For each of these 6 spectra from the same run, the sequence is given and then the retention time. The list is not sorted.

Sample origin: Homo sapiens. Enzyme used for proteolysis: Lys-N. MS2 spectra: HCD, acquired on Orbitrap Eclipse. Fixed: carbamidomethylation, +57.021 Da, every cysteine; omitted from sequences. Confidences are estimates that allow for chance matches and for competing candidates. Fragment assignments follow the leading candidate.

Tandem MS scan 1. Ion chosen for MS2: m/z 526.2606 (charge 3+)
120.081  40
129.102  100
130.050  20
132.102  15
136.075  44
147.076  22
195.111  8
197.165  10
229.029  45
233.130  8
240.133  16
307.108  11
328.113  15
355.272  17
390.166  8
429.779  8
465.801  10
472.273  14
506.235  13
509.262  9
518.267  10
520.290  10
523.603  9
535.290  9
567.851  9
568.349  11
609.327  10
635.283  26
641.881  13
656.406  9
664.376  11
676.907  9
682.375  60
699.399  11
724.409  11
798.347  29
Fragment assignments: 147.076 y1 | 307.108 y2 | 506.235 y4 | 635.283 y5 | 798.347 y6 | 355.272 b3 | 682.375 b6 | 130.050 y1-NH3 | 664.376 b6-H2O | 328.113 internal PDD | 390.166 internal PYE | 136.075 imm(Y)
Best match: KLLPDDPYEKACQ, 0.99
Eluted at 49.7 min

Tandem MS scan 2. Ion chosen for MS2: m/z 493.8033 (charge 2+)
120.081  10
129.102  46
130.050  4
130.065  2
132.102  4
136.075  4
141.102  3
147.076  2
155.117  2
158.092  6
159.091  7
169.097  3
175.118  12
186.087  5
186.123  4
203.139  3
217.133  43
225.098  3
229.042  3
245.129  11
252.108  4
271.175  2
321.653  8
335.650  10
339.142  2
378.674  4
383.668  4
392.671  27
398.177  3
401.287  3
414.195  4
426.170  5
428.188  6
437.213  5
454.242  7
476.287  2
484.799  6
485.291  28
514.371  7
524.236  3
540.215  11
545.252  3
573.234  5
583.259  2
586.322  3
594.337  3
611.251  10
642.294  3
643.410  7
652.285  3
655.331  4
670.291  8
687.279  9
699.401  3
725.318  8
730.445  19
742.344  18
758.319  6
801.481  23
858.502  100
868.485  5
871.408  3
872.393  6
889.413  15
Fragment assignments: 175.118 y1 | 401.287 y3 | 514.371 y4 | 643.410 y5 | 730.445 y6 | 801.481 y7 | 858.502 y8 | 186.123 b2 | 586.322 b6 | 699.401 b7 | 158.092 y1-NH3 | 271.175 y2-NH3 | 169.097 b2-NH3 | 484.799 precursor-H2O++ | 485.291 precursor-NH3++
Best match: KGASEIILR, 0.99
Probably co-isolated: PFSNSHNAL, 2+, precursor 493.74. Ions: 132.102 y1 | 203.139 y2 | 245.129 b2 | 454.242 y4 | 670.291 b6 | 742.344 y7 | 889.413 y8
Eluted at 31.8 min

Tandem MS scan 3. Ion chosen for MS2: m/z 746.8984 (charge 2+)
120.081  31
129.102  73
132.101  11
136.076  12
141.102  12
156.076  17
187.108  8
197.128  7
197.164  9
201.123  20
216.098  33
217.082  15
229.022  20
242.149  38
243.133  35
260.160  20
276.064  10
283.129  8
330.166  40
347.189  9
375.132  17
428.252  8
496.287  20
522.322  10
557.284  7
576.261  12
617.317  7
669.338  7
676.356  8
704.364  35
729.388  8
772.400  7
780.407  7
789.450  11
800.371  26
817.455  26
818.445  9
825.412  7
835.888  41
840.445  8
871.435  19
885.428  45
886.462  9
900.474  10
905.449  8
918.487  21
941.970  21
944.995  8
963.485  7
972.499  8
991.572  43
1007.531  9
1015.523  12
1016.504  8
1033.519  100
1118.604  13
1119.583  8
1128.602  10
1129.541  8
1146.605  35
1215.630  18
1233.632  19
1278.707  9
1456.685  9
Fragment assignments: 132.101 y1 | 260.160 y2 | 347.189 y3 | 676.356 y6 | 789.450 y7 | 428.252 b4 | 557.284 b5 | 704.364 b6 | 817.455 b7 | 918.487 b8 | 1033.519 b9 | 1146.605 b10 | 1233.632 b11 | 617.317 b11++ | 242.149 y2-H2O | 243.133 y2-NH3 | 330.166 y3-NH3 | 772.400 y7-NH3 | 900.474 b8-H2O | 1015.523 b9-H2O | 1016.504 b9-NH3 | 1128.602 b10-H2O | 1215.630 b11-H2O | 1118.604 a10 | 201.123 internal LS | 216.098 internal SQ | 217.082 internal TD | 120.081 imm(F)
Best match: KIGEEFLTDLSQL, 0.99
Eluted at 101.7 min

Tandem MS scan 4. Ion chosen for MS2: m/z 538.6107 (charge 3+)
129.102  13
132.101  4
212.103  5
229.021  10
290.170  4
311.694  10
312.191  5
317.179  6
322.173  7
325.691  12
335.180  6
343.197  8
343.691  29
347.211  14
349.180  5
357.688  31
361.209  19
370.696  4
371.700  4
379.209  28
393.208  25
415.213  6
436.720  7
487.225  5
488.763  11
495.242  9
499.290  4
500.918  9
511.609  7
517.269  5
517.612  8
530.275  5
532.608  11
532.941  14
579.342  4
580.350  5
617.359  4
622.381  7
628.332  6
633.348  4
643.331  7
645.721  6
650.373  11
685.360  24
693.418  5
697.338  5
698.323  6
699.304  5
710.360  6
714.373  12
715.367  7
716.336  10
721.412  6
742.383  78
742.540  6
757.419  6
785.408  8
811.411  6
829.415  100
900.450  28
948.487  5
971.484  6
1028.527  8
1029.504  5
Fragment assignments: 132.101 y1 | 343.197 y3 | 499.290 y4 | 628.332 y5 | 685.360 y6 | 742.383 y7 | 371.700 y7++ | 829.415 y8 | 415.213 y8++ | 900.450 y9 | 971.484 y10 | 1028.527 y11 | 643.331 b6 | 322.173 b6++ | 714.373 b7 | 357.688 b7++ | 785.408 b8 | 393.208 b8++ | 436.720 b9++ | 811.411 y8-H2O | 650.373 b7-CH4SO | 697.338 b7-NH3 | 349.180 b7-NH3++ | 721.412 b8-CH4SO | 532.608 precursor-H2O+++ | 532.941 precursor-NH3+++ | 212.103 internal PN
Best match: KRM[Oxidation]GPGAASGGERPNL, 0.98
Eluted at 22.3 min

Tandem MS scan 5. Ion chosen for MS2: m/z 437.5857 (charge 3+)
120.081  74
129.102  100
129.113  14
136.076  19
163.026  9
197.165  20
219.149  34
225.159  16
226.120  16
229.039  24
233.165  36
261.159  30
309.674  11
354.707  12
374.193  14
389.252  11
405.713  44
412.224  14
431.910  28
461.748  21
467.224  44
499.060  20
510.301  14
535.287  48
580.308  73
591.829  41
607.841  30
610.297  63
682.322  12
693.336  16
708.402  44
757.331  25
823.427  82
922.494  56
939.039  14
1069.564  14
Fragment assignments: 467.224 y3 | 580.308 y4 | 708.402 y5 | 354.707 y5++ | 823.427 y6 | 412.224 y6++ | 922.494 y7 | 461.748 y7++ | 1069.564 y8 | 535.287 y8++ | 591.829 y9++ | 389.252 b3 | 225.159 b2-NH3 | 431.910 precursor-NH3+++ | 233.165 internal LF-CO | 261.159 internal LF | 120.081 imm(F) | 129.113 imm(R) | 136.076 imm(Y)
Best match: KLFVDKIREY, 0.99
Eluted at 47.2 min

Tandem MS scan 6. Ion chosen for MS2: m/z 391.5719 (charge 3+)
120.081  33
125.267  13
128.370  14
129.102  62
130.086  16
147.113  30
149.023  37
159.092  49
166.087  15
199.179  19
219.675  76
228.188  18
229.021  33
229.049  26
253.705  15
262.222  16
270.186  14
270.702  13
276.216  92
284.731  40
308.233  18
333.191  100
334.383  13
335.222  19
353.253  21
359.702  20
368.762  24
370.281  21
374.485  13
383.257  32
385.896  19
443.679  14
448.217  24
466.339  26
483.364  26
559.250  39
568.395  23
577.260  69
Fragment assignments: 147.113 y1 | 333.191 y2 | 448.217 y3 | 577.260 y4 | 129.102 b2++ | 370.281 b3 | 483.364 b4 | 130.086 y1-NH3 | 559.250 y4-H2O | 353.253 b3-NH3 | 466.339 b4-NH3 | 385.896 precursor-NH3+++ | 159.092 imm(W)
Best match: KKILIEDWK, 0.99
Eluted at 39.2 min